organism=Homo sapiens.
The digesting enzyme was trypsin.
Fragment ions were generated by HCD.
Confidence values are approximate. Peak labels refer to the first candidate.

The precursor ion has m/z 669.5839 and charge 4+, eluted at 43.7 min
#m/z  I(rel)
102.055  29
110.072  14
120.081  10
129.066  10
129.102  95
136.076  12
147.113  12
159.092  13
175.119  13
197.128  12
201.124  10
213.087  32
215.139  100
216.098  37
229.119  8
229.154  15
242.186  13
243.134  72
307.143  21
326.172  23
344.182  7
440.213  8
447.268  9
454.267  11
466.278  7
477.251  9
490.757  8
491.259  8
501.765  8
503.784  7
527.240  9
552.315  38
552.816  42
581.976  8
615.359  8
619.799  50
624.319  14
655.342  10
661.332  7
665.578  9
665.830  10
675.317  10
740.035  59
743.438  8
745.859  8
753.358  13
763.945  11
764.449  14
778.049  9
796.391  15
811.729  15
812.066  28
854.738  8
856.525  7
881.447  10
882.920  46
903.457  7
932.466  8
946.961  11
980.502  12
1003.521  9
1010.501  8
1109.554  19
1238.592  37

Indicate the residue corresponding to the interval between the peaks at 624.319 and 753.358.
It works out to 129.039, which fits glutamate (E) (residue mass 129.043).

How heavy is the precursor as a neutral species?
Result 2674.306 Da; calc: (m/z − 1.00728) × 4.

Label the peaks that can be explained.
147.11 y1 | 307.14 y2 | 477.25 y4 | 624.32 y5 | 753.36 y6 | 881.45 y7 | 1010.50 y8 | 1238.59 y10 | 619.80 y10++ | 882.92 y15++ | 946.96 y16++ | 1003.52 y17++ | 1109.55 y19++ | 740.04 y19+++ | 778.05 y20+++ | 811.73 y21+++ | 854.74 y22+++ | 243.13 b2 | 344.18 b3 | 129.10 y1-H2O | 675.32 y11-H2O++ | 326.17 b3-H2O | 440.21 b4-H2O | 215.14 a2 | 201.12 int DI-CO | 213.09 int PD | 216.10 int TN | 229.12 int DI | 242.19 int IK | 454.27 int PDIK | 102.06 immonium E | 120.08 immonium F | 812.07 y21+++ iso1

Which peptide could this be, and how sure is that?
LETNPDIKPSNVEPMEKEFGLC(+57.02)K 99%

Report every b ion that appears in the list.
b2 and b3.

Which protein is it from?
Guanine nucleotide-binding protein-like 3 (GNL3, Q9BVP2), residues 92 to 114.

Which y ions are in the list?
y1, y2, y4, y5, y6, y7, y8, y10, y15, y16, y17, y19, y20, y21 and y22.